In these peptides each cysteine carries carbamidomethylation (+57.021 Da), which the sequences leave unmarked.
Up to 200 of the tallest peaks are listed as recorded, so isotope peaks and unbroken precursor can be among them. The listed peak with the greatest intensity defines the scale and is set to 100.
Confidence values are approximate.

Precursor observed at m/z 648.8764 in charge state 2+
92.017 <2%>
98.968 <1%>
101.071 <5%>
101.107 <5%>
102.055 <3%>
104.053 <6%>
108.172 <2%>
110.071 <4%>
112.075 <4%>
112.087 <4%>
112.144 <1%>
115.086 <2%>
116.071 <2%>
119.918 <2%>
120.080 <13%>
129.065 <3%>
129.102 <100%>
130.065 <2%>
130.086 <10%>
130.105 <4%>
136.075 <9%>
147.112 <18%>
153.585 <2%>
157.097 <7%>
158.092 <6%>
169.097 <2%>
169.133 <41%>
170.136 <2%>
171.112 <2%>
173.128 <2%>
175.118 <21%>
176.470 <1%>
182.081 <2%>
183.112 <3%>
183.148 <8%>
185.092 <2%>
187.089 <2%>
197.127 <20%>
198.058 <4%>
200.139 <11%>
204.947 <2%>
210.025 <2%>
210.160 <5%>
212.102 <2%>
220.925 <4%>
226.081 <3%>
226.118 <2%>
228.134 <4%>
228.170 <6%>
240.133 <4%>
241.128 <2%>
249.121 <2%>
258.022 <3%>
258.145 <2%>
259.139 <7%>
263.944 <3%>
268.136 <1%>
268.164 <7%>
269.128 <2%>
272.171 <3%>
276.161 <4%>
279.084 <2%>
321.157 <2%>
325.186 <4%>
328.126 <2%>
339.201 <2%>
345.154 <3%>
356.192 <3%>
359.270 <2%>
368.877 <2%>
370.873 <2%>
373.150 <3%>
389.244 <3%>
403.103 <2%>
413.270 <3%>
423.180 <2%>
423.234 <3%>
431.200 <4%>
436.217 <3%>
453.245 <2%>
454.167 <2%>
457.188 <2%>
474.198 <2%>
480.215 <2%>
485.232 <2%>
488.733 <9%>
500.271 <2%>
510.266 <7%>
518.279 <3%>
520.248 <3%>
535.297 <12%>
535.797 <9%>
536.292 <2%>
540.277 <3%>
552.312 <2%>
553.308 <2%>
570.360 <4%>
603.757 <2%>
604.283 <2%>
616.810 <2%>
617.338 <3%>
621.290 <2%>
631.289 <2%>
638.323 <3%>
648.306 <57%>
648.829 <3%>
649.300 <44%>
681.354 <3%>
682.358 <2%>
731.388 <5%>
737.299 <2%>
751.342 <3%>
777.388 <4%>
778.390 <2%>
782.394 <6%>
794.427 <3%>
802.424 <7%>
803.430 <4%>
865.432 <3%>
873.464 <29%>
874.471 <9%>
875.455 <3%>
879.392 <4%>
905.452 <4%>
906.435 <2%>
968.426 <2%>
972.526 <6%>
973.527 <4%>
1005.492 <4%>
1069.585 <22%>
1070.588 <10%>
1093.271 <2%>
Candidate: KVPVAANVELEK 99%
Monoisotopic mass: 1295.7449 Da | Precursor error: -5.1 ppm | Share of listed intensity explained: 38% | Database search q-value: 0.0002 | Protein: ATP-dependent zinc metalloprotease FtsH (ftsH, A0A0K2GB75) | Neutral mass: 1295.738 Da
Annotation: 101.107 a1, 102.055 imm(E), 129.102 y1-18, 130.086 y1-17, 130.105 y1-18 isotope, 147.112 y1, 210.160 b2-18, 228.170 b2, 258.145 y2-18, 268.164 PVA internal, 339.201 PVAA internal, 356.192 VAAN internal, 389.244 y3, 453.245 PVAAN internal, 500.271 y4-18, 518.279 y4, 535.297 y10^2+, 535.797 y10^2+ isotope, 552.312 PVAANV internal, 617.338 y5, 731.388 y6, 802.424 y7, 803.430 y7 isotope, 873.464 y8, 874.471 y8 isotope, 972.526 y9, 973.527 y9 isotope, 1069.585 y10, 1070.588 y10 isotope

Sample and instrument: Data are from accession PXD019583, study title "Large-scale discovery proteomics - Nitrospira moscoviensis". Sample origin: Nitrospira moscoviensis. Experimental condition: run type: fraction series; strain: M-1; genome: NZ_CP011801.1; material: cells; medium: NOB mineral salts medium with nitrite; setting: membrane bioreactor, steady state; extract: soluble protein fraction, high pH reversed-phase fractionated; fraction: high pH fraction 3. Proteolysis: trypsin. The peptides were measured on Q Exactive.